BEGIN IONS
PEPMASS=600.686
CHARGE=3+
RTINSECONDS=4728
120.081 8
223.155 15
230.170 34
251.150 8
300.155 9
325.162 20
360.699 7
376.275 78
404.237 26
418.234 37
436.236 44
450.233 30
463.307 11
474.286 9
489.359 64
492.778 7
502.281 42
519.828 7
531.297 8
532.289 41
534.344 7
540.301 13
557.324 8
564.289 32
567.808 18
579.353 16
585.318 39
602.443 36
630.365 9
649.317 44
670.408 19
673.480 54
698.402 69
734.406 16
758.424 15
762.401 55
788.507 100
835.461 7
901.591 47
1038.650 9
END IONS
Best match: (+229.16)-SGQM(+15.99)LHIDALIK(+229.16)
Estimated probability: 99%
Modified residues: a TMT 6/10/11-plex tag on the N-terminus, oxidation on M4 and a TMT 6/10/11-plex tag on K12
Calculated mass: 1799.0381 Da
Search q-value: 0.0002
Taxon: Drosophila melanogaster
Observed mass: 1799.036 Da
Order not shown by the fragments: S1-Q3
Fragment assignments: 223.155 int(LH-CO), 230.170 intact tag, 251.150 int(LH), 300.155 int(IDA), 376.275 y1, 450.233 b6^2+, 474.286 a3, 489.359 y2, 502.281 b3, 519.828 y7^2+, 564.289 b8^2+, 579.353 p-CH4SO^3+, 585.318 b4-CH4SO, 602.443 y3, 649.317 b4, 673.480 y4, 698.402 b5-CH4SO, 734.406 a5, 762.401 b5, 788.507 y5, 835.461 b6-CH4SO, 901.591 y6, 1038.650 y7

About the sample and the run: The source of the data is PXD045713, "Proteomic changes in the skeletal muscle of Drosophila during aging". The sample material stems from Drosophila melanogaster. Experimental condition: run type: fraction series; strain: w1118; material: thorax (skeletal muscle), male; mixed conditions: age 1 week and 8 weeks; fraction: 1. The protease here was trypsin. Instrument = Orbitrap Fusion; fragmentation = HCD.